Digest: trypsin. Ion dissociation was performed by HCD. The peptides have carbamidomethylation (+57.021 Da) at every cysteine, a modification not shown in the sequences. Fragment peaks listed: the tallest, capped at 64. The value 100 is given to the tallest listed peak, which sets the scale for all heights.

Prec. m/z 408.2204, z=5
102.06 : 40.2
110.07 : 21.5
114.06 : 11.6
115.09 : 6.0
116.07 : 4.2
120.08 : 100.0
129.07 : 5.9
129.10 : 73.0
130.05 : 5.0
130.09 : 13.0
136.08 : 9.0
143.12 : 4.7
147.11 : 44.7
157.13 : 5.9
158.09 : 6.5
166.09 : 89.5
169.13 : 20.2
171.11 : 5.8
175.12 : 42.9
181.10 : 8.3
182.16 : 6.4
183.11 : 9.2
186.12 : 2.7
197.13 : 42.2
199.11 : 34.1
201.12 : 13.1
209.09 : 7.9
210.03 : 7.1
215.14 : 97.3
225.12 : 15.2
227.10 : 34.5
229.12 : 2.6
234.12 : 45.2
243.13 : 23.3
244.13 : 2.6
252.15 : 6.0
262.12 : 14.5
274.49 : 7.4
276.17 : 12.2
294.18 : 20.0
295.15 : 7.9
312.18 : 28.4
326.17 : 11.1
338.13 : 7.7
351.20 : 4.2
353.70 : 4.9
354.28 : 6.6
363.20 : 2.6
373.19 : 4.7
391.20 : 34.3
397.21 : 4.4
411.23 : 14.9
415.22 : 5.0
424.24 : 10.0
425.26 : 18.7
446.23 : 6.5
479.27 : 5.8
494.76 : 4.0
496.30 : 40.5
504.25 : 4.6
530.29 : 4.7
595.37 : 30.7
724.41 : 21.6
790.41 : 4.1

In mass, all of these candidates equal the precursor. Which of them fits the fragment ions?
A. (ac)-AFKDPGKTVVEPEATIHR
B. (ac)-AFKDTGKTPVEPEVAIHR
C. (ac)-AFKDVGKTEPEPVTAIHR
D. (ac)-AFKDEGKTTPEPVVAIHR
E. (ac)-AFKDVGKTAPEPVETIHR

B, i.e. (ac)-AFKDTGKTPVEPEVAIHR.

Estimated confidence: high, 99%
Fragment matches: 120.08 is immonium F, 175.12 is y1+, 496.30 is y4+, 102.06 is immonium E, 391.20 is internal FKD, 595.37 is y5+, 312.18 is y2+, 724.41 is y6+, 110.07 is immonium H, 425.26 is y3+, 411.23 is y7++, 114.06 is b1+, 326.17 is internal PVE, 295.15 is y2-NH3+, 274.49 is y7+++, 446.23 is b8++, 158.09 is y1-NH3+, 479.27 is y4-NH3+, 353.70 is y6-H2O++, 504.25 is b4+, 397.21 is internal PEVA, 790.41 is b7+, 494.76 is b9++